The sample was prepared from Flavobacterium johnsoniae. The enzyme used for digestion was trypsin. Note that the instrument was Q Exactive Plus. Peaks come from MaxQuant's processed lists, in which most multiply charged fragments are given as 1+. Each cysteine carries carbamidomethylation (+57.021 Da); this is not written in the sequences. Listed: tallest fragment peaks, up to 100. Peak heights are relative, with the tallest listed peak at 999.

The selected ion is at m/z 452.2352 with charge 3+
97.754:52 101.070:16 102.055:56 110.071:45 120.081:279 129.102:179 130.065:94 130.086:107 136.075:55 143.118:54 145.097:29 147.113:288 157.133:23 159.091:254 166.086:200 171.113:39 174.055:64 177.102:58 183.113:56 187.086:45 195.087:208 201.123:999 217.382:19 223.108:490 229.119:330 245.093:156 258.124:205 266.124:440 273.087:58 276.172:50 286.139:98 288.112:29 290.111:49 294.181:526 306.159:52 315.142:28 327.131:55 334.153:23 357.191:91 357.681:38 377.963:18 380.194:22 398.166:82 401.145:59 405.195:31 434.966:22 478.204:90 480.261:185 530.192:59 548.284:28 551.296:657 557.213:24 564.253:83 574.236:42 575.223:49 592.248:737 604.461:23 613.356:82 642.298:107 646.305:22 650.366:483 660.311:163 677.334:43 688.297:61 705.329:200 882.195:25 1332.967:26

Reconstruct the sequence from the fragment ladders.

Precursor m/z 452.2352, charge 3+, neutral mass 1353.684 Da.

The y series goes from the C-terminus, and its starting value is water plus a proton (19.018):
y1 147.113: +128.095 = K
y2 294.181: +147.068 = F
y3 480.261: +186.080 = W
y4 551.296: +71.035 = A
y5 650.366: +99.070 = V
How far from the last y ion to MH+? 704.33 = a gap of unknown composition

b ions in order from the N-terminus, measured from a proton (1.007):
b2 195.087: +194.080 = tentatively G + H, order unknown
b3 266.124: +71.037 = A
b5 478.204: +212.080 = tentatively D + P, order unknown
b6 592.248: +114.044 = N
b7 705.329: +113.081 = L/I

What the steps support is {194.080}A{212.080}NLVAWFK; they leave the rest open. Each L may be isoleucine.

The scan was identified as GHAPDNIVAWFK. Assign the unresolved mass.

194.080: GH, 194.080 by calculation
212.080: PD, 212.080 by calculation
The peptide's calculated mass is 1353.683 Da.

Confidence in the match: 0.99
Ions assigned:
  110.071 Imm-H
  120.081 Imm-F
  129.102 y1-H2O+
  130.086 y1-NH3+
  143.118 int(VA-CO)
  147.113 y1+
  159.091 Imm-W
  171.113 int(VA)
  195.087 b2+
  258.124 int(AW)
  266.124 b3+
  276.172 y2-H2O+
  288.112 b6-NH3++
  294.181 y2+
  306.159 int(WF-CO)
  327.131 int(PDN)
  334.153 int(WF)
  357.191 int(VAW)
  398.166 int(APDN)
  405.195 int(AWF)
  478.204 b5+
  480.261 y3+
  551.296 y4+
  564.253 a6+
  574.236 b6-H2O+
  575.223 b6-NH3+
  592.248 b6+
  650.366 y5+
  677.334 a7+
  688.297 b7-NH3+
  705.329 b7+